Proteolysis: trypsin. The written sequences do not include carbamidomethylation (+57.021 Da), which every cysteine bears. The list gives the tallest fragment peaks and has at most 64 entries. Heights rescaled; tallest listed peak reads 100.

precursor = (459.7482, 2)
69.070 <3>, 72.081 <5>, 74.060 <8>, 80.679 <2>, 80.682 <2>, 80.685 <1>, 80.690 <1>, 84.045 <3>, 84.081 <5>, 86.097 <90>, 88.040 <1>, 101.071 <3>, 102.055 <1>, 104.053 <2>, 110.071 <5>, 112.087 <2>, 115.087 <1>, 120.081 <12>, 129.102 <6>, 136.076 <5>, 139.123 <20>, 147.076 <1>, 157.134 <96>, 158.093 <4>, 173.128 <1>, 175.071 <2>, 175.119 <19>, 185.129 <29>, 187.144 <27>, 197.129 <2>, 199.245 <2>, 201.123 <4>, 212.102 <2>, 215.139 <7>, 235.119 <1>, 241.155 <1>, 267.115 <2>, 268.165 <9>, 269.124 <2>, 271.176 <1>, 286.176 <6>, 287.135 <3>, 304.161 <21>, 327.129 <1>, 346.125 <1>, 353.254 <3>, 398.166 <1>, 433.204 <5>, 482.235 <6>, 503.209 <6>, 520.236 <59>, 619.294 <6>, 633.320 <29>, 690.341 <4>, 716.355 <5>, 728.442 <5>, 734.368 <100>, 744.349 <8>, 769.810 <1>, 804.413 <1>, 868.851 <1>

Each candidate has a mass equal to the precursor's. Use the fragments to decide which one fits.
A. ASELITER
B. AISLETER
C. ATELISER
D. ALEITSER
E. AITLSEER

E, which is AITLSEER.

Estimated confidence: 99%
Fragment assignments: imm. T = 74.060; imm. E-H2O = 84.045; imm. L/I = 86.097; imm. E = 102.055; imm. R-NH3 = 112.087; a2 = 157.134; y1-NH3 = 158.093; internal LS-CO = 173.128; y1 = 175.119; b2 = 185.129; internal IT-CO = 187.144; internal IT-H2O = 197.129; internal LS = 201.123; internal IT = 215.139; b3-H2O = 268.165; b3 = 286.176; y2-NH3 = 287.135; y2 = 304.161; internal SEE = 346.125; y3 = 433.204; y4-NH3 = 503.209; y4 = 520.236; y5 = 633.320; y6-H2O = 716.355; y6 = 734.368